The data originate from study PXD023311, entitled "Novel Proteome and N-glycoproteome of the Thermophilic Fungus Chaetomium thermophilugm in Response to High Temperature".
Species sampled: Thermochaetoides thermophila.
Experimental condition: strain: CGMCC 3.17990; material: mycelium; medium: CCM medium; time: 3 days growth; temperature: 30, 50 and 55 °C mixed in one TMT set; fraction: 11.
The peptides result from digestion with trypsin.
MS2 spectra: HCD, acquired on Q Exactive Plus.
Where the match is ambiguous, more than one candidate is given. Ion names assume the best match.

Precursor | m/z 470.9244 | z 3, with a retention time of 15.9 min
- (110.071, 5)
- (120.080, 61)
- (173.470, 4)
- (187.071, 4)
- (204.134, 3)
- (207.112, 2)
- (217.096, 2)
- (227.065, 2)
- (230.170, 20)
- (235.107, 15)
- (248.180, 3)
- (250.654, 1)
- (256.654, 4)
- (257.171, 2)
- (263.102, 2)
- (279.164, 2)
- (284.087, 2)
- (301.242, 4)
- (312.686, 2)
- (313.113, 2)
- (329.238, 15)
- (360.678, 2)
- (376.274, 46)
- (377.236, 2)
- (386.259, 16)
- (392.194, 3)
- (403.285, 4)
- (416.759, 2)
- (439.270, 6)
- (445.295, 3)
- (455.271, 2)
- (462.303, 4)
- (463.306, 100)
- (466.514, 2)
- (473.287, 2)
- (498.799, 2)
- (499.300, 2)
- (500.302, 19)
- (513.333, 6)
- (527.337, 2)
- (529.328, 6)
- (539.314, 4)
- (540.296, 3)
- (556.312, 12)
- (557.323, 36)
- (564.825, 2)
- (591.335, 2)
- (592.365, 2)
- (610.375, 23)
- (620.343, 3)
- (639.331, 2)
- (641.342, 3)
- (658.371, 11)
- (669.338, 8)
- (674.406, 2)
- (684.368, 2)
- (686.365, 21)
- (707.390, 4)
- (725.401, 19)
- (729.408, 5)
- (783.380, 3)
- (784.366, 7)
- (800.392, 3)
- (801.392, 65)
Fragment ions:
y1 376.274
y2 463.306
y3 610.375
y4 725.401
b1 329.238
b2 386.259
b3 500.302
b4 557.323
b5 686.365
b6 801.392
y2-H2O 445.295
y3-H2O 592.365
y4-H2O 707.390
b4-H2O 539.314
b4-NH3 540.296
b5-NH3 669.338
b6-H2O 783.380
b6-NH3 784.366
a1 301.242
a4 529.328
a5 658.371
internal GE 187.071
internal FS-CO 207.112
internal FS-H2O 217.096
internal FS 235.107
internal DF 263.102
F immonium 120.080
cleaved tag 230.170
Top hit: [TMT6plex]-VGNGEDFSK[TMT6plex] [high, 99%]
Mass error: -3.0 ppm
Backbone bonds with an ion: 8 of 8
From protein: Putative fatty acid binding protein (CTHT_0038410, G0S8K5)
Location: 36-44
Organism: Chaetomium thermophilum
Observed mass: 1409.751 Da